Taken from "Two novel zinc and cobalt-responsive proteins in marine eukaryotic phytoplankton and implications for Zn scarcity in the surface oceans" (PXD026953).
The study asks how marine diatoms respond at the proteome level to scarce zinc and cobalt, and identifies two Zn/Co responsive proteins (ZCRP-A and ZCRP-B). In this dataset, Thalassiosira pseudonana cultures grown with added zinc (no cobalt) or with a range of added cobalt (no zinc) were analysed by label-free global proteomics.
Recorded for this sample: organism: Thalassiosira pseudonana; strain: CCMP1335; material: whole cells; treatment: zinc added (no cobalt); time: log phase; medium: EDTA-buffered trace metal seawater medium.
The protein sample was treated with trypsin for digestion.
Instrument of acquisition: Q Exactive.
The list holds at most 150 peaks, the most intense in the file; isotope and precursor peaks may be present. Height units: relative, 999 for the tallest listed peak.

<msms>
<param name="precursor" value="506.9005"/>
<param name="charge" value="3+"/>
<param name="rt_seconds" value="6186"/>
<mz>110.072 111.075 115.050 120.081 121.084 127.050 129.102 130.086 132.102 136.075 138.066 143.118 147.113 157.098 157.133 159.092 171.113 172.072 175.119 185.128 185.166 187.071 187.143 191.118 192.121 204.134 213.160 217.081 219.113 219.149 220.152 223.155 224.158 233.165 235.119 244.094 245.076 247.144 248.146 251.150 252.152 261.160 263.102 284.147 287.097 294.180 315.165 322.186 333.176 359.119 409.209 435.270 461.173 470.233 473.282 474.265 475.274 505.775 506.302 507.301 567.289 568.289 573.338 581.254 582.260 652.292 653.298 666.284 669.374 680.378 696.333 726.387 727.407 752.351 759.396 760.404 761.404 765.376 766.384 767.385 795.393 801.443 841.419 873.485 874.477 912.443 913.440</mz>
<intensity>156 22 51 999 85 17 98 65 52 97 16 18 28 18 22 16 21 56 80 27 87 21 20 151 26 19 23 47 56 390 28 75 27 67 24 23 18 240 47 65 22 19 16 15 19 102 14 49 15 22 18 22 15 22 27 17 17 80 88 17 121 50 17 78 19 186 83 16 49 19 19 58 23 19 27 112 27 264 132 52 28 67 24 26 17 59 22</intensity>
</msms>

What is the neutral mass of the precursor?
1517.680 Da; that is (m/z − 1.00728) times 3.

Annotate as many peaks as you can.
147.113: y1
204.134: y2
333.176: y3
470.233: y4
567.289: y5
284.147: y5^2+
680.378: y6
795.393: y7
219.113: b2
129.102: y1-H2O
130.086: y1-NH3
315.165: y3-H2O
191.118: a2
359.119: int. DEN
110.072: imm H
120.081: imm F
111.075: imm H 13C
121.084: imm F 13C
192.121: a2 13C
568.289: y5 13C

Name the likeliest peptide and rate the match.
1. FADENFDLPHEGK, probability 0.99

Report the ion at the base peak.
mz=120.081; ion=imm F; description=the immonium ion of phenylalanine

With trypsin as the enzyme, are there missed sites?
Zero.